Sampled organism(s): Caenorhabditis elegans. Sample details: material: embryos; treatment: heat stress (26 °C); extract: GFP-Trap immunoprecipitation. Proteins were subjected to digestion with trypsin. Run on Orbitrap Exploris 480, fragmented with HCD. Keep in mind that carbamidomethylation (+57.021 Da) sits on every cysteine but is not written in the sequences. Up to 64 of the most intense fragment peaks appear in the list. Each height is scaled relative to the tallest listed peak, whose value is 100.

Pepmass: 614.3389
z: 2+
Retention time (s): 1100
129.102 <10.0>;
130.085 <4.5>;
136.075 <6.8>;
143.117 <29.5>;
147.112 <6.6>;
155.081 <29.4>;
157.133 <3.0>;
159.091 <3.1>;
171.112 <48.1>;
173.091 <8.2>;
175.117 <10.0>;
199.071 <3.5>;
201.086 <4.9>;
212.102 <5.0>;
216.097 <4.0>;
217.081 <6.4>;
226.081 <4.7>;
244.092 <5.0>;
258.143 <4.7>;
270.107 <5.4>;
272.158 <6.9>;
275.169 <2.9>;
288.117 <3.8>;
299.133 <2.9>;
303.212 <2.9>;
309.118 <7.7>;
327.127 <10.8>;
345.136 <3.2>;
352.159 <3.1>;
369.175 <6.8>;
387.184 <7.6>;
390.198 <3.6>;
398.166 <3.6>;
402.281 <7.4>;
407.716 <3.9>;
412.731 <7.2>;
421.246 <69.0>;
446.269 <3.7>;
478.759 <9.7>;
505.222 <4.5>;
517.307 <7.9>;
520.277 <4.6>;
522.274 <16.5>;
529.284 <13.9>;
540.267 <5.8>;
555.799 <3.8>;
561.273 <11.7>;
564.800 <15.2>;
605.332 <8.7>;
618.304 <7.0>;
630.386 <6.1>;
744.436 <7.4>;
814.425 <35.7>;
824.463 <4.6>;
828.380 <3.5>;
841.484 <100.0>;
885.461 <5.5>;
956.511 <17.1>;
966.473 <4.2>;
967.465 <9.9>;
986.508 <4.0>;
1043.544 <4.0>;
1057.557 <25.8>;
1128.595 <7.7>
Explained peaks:
- y1 +R, 175.117
- y2 +K, 303.212
- y3 +V, 402.281
- y4 +D, 517.307
- y5 +L, 630.386
- y6 +N, 744.436
- y7 +P, 841.484
- y7++, 421.246
- y8 +D, 956.511
- y8++, 478.759
- y9 +T, 1057.557
- y9++, 529.284
- y10 +A, 1128.595
- y10++, 564.800
- b2 +VA, 171.112
- b3 +T, 272.158
- b4 +D, 387.184
- y7-NH3, 824.463
- y7-NH3++, 412.731
- y9-H2O++, 520.277
- y10-H2O++, 555.799
- b4-H2O, 369.175
- a2, 143.117
- precursor-H2O++, 605.332
- internal AT-H2O, 155.081
- internal AT, 173.091
- internal TD-H2O, 199.071
- internal PN, 212.102
- internal TD, 217.081
- internal ATD-H2O, 270.107
- internal ATD, 288.117
- internal DPN, 327.127
Sequence: VATDPNLDVKR (99%)
Calculated monoisotopic mass: 1226.6619 Da
Error: +1.1 ppm
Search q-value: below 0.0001
Organism: Caenorhabditis elegans
Measured neutral mass: 1226.663 Da
Order taken from the database: none